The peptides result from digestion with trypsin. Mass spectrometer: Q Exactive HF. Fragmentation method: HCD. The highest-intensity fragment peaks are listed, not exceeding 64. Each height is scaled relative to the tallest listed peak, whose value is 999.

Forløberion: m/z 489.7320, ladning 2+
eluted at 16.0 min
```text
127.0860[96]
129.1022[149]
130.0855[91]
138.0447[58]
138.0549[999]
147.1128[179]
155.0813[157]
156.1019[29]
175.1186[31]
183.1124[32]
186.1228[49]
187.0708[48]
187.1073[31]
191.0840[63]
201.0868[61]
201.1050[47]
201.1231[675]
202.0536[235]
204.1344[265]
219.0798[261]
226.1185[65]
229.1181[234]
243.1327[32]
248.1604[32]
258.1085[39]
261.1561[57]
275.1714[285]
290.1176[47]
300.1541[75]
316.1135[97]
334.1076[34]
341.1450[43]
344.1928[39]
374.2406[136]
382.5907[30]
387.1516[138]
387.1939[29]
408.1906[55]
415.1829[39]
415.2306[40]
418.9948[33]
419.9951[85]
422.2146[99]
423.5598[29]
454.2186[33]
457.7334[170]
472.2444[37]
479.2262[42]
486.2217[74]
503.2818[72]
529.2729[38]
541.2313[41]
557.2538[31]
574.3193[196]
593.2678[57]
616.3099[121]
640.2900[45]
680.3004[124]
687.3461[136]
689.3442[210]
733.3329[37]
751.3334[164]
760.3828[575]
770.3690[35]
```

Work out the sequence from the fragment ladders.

Since the precursor at m/z 489.7320 has charge 2+, its neutral mass is 977.449 Da.

Here is the y series, read from the C-terminus and starting from water plus a proton (19.018):
y1 147.1128: +128.0950 = K
y2 204.1344: +57.0216 = G
y3 275.1714: +71.0370 = A
y4 374.2406: +99.0692 = V
y5 503.2818: +129.0412 = E
y6 574.3193: +71.0375 = A
y7 689.3442: +115.0249 = D
y8 760.3828: +71.0386 = A
The gap from the last y ion to the whole peptide (MH+) is 218.07, which corresponds to a gap that may be A + M(+15.99), or M + S (this step gives no order)

Take a proton (1.007) as the start and read the b series from the N-terminus:
b2 219.0798: +218.0725 = a gap that may be A + M(+15.99), or M + S (this step gives no order)
b3 290.1176: +71.0378 = A

From these steps alone: [gap 218.0725]ADAEVAGK.

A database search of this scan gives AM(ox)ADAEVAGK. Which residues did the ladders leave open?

218.0725 = AM(ox) (calculated 218.073)
Calculated mass 977.449 Da; observed 977.449 Da.

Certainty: very strong, 99%
Ions assigned:
760.3828 → y8+
275.1714 → y3+
204.1344 → y2+
219.0798 → b2+
689.3442 → y7+
574.3193 → y6+
147.1128 → y1+
457.7334 → prec-CH4SO++
155.0813 → b2-CH4SO+
129.1022 → y1-H2O+
387.1516 → internal ADAE
374.2406 → y4+
316.1135 → internal DAE
130.0855 → y1-NH3+
300.1541 → internal AEV
503.2818 → y5+
226.1185 → b3-CH4SO+
191.0840 → a2+
186.1228 → y2-H2O+
290.1176 → b3+
640.2900 → b7-CH4SO+
341.1450 → b4-CH4SO+
415.1829 → internal DAEV
258.1085 → internal ADA
334.1076 → internal M(ox)AD
187.1073 → y2-NH3+